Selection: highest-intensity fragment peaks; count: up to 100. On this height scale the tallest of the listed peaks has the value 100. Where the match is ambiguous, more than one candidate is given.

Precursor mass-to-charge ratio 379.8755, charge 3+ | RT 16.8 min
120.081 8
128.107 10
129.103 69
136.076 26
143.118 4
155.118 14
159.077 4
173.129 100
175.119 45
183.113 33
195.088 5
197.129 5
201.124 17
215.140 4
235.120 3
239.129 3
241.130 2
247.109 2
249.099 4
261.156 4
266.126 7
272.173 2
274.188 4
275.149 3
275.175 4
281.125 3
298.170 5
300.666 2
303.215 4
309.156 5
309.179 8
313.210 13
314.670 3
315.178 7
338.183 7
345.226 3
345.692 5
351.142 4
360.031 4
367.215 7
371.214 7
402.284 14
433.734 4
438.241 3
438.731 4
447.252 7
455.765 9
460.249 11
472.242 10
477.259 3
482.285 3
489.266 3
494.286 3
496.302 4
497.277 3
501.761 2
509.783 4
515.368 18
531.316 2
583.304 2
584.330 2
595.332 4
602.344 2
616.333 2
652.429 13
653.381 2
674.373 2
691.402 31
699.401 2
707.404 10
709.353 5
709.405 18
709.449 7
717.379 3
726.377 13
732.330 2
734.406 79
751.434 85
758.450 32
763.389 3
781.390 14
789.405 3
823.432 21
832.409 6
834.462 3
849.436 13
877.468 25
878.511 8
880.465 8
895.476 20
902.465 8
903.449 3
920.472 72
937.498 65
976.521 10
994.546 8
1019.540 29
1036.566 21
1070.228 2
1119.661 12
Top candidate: TVADTRRYR, probability 0.99
Mods: none
Precursor error: -0.3 ppm
Intensity explained: 51%
Backbone bonds with an ion: 7 of 8
Observed mass: 1136.605 Da
Order not shown by the fragments: T5-R6
Interpreted peaks: 173.13 -> a(2); 751.43 -> y(5); 734.41 -> y(5)-NH3; 920.47 -> y(7)-NH3; 937.50 -> y(7); 175.12 -> y(1); 183.11 -> b(2)-H2O; 1019.54 -> y(8)-NH3; 136.08 -> immonium Y; 1036.57 -> y(8); 201.12 -> b(2); 849.44 -> y(6)-NH3; 313.21 -> int. RR; 460.25 -> y(7)-H2O 2+; 367.22 -> y(5)-H2O 2+; 338.18 -> y(2); 509.78 -> y(8)-H2O 2+; 433.73 -> y(6) 2+; 477.26 -> y(3)-NH3; 494.29 -> y(3)

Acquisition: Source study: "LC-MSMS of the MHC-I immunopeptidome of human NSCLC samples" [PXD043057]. The analysed material came from Homo sapiens. Conditions of this sample: material: lung tumor tissue; clinical group: non-small cell lung carcinoma; extract: MHC class I immunoprecipitation (W6/32), eluted peptides. The peptides were not produced by a protease digestion step. The mass spectrometer was orbitrap.